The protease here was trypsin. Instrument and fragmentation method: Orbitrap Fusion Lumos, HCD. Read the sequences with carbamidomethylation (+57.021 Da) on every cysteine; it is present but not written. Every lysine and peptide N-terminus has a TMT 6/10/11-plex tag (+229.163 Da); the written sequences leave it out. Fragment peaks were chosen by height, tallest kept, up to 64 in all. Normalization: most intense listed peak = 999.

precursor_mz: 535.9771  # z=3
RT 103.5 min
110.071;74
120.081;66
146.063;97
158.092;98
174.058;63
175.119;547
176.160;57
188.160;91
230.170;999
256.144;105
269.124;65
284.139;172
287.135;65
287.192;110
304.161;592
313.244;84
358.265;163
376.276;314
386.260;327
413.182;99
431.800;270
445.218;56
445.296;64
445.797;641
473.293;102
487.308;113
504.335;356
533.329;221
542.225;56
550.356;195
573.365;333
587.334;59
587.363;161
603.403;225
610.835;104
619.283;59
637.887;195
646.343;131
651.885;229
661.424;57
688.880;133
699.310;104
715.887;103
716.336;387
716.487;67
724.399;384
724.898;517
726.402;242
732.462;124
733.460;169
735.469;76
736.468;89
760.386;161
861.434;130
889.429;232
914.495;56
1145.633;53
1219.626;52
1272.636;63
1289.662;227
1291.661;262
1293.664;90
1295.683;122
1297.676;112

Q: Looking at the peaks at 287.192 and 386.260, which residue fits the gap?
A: The difference is 99.068, which corresponds to valine (V), residue mass 99.068.

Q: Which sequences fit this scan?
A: GVFKPWEER
Confidence: 99%

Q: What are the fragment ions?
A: 120.081 [imm F], 158.092 [y1-NH3], 175.119 [y1], 230.170 [cleaved tag], 287.135 [y2-NH3], 287.192 [b1], 304.161 [y2], 358.265 [a2], 386.260 [b2], 413.182 [int(PWE)], 445.797 [b4^2], 533.329 [b3], 542.225 [int(PWEE)], 587.363 [b6^2], 610.835 [y7^2], 619.283 [y4], 651.885 [b7^2], 699.310 [y5-NH3], 716.336 [y5]

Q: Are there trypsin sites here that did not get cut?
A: None were missed.

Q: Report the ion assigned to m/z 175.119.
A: At m/z 175.119: y1, corresponding to the last residue (R), charge 1+.

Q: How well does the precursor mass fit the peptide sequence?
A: The deviation from the calculated m/z of 535.9766 is +0.9 ppm.